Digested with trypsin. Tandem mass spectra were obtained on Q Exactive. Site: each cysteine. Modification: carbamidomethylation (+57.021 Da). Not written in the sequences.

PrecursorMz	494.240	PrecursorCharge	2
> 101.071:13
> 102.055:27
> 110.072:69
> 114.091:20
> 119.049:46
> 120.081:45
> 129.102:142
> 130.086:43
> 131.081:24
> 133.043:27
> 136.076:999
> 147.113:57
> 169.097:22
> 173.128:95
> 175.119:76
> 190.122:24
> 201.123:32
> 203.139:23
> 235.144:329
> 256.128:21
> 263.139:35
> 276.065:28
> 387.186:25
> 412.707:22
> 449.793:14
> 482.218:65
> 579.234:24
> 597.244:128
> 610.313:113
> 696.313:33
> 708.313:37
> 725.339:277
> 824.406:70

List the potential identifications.
YVDCFRK (prob. 0.95)

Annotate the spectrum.
immonium F at 120.081, y1-H2O at 129.102, y1-NH3 at 130.086, immonium C(cam) at 133.043, immonium Y at 136.076, y1 at 147.113, a2 at 235.144, b2 at 263.139, int DC at 276.065, y6 2+ at 412.707, int DCFR at 579.234, y4 at 610.313, y5-NH3 at 708.313, y5 at 725.339, y6 at 824.406